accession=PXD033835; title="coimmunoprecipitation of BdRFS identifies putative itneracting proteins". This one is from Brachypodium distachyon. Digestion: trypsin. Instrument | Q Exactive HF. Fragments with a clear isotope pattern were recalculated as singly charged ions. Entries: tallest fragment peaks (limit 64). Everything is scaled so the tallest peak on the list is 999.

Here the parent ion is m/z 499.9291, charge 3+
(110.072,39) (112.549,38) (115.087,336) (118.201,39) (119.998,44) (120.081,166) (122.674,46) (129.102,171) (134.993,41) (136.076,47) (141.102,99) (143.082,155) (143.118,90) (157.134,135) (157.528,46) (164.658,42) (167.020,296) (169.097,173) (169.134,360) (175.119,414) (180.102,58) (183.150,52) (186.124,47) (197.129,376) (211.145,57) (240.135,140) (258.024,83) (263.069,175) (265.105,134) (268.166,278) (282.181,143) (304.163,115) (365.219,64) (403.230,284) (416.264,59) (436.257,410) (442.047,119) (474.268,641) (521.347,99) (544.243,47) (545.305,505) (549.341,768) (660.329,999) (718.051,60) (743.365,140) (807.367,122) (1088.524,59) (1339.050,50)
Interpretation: AAPVAPALM[Oxidation]DAAVER (very strong, 99%)
Molecular formula: C64H108N18O21S | Bonds covered: 9 of 14 | Termini: one end was not made by the enzyme
Marked peaks:
a2 115.087
internal AP-CO 141.102
b2 143.082
internal AP 169.097
internal PV-CO 169.134
y1 175.119
internal PV 197.129
b3 240.135
internal M[Oxidation]D 263.069
internal APV 268.166
internal PAL 282.181
y2 304.163
internal PVAP 365.219
y3 403.230
internal PVAPA 436.257
y4 474.268
internal PALM[Oxidation]D 544.243
y5 545.305
internal PVAPAL 549.341
y6 660.329
y7-CH4SO 743.365
y7 807.367